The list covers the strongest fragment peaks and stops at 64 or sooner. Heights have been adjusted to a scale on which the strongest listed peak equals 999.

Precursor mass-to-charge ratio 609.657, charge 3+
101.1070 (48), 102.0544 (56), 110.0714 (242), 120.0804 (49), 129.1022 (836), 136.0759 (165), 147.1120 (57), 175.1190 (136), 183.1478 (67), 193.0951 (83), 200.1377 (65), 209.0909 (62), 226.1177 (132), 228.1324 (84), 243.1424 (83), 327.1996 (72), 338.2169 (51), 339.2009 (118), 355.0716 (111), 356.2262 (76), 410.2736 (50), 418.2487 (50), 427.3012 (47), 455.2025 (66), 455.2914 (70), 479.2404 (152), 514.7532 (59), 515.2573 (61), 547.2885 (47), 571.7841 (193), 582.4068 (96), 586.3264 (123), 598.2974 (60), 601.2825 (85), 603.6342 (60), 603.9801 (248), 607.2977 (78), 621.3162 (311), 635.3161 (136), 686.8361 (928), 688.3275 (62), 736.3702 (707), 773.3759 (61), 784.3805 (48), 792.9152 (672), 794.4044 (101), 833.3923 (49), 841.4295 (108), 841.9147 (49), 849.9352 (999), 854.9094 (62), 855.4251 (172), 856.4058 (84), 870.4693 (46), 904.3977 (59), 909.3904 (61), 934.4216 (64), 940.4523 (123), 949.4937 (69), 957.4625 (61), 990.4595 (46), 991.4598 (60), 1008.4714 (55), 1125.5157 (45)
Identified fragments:
- 101.1070: a1+
- 102.0544: imm E
- 175.1190: y1+
- 200.1377: internal NL-CO
- 226.1177: b2-NH3+
- 228.1324: internal NL
- 243.1424: b2+
- 327.1996: internal NLV
- 338.2169: b3-H2O+
- 339.2009: b3-NH3+
- 356.2262: b3+
- 418.2487: y3+
- 427.3012: a4+
- 455.2914: b4+
- 479.2404: y8++
- 514.7532: y9++
- 515.2573: y9++ 13C
- 547.2885: y4+
- 571.7841: y10++
- 586.3264: b5+
- 603.9801: parent-NH3+++
- 621.3162: y11++
- 686.8361: y12++
- 736.3702: y13++
- 773.3759: y6+
- 784.3805: y14-NH3++
- 792.9152: y14++
- 841.4295: y15-NH3++
- 849.9352: y15++
- 870.4693: b8+
- 940.4523: y8-NH3+
- 957.4625: y8+
- 1125.5157: y10-NH3+
Call: KNLVMVNAPSPEESRR
Confidence: 0.99
Close rivals: n/a
PTMs: none
Calculated mass: 1825.9469 Da
Cleavages seen: 12 of 15
From protein: Glycosyl transferase family 51 (Amuc_1241, B2URI1)
Species: Akkermansia muciniphila
Neutral mass: 1825.949 Da

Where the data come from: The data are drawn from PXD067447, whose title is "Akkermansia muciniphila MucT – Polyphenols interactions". Organism: Akkermansia muciniphila ATCC BAA-835. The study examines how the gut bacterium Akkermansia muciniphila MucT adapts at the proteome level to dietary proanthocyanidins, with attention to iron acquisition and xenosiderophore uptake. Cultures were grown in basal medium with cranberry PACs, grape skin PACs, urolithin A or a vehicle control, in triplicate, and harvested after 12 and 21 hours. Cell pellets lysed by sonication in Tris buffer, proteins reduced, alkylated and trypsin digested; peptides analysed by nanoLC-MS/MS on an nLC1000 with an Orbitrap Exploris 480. The sample: strain: MucT (ATCC BAA-835); material: cells; medium: basal medium; treatment: vehicle control; time: 12 h. The digest was prepared with trypsin. Tandem mass spectra were obtained on Orbitrap Exploris 480 by means of HCD fragmentation.